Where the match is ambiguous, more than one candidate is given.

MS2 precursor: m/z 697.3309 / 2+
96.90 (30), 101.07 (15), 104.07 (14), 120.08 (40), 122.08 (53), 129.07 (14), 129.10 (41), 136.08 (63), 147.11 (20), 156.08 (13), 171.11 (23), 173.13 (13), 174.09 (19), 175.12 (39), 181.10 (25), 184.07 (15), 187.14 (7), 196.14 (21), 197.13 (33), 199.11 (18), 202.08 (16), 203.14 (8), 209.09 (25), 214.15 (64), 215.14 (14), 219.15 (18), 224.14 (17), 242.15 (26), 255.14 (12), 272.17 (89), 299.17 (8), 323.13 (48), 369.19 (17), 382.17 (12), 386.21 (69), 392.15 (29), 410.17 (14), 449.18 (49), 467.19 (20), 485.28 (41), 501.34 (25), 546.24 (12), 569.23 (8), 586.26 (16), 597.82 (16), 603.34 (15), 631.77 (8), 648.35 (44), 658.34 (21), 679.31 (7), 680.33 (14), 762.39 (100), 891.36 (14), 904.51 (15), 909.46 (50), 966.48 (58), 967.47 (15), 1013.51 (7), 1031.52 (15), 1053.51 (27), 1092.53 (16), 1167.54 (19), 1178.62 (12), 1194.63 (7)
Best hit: EPNSGFNYVNPR
Conf.: 0.99
Molecular formula: C61H88N18O20; Monoisotopic mass: 1392.6422 Da; Backbone bonds with an ion: 9 of 11; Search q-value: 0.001; Measured neutral mass: 1392.647 Da; Peptide ends: one end was not made by the enzyme
Marked peaks:
| m/z | ion |
|---|---|
| 120.08 | immonium F |
| 136.08 | immonium Y |
| 174.09 | int. NS-CO |
| 175.12 | y1 |
| 184.07 | int. NS-H2O |
| 199.11 | a2 |
| 202.08 | int. NS |
| 209.09 | b2-H2O |
| 255.14 | y2-NH3 |
| 272.17 | y2 |
| 323.13 | b3-H2O |
| 369.19 | y3-NH3 |
| 386.21 | y3 |
| 410.17 | b4-H2O |
| 467.19 | b5-H2O |
| 485.28 | y4 |
| 648.35 | y5 |
| 762.39 | y6 |
| 891.36 | b8-H2O |
| 909.46 | y7 |
| 966.48 | y8 |
| 1053.51 | y9 |

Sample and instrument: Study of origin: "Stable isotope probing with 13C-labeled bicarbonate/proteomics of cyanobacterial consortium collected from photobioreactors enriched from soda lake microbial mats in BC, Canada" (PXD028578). Biological source: Phormidium sp. OSCR. Protein cleavage by trypsin. Setup: Q Exactive, HCD.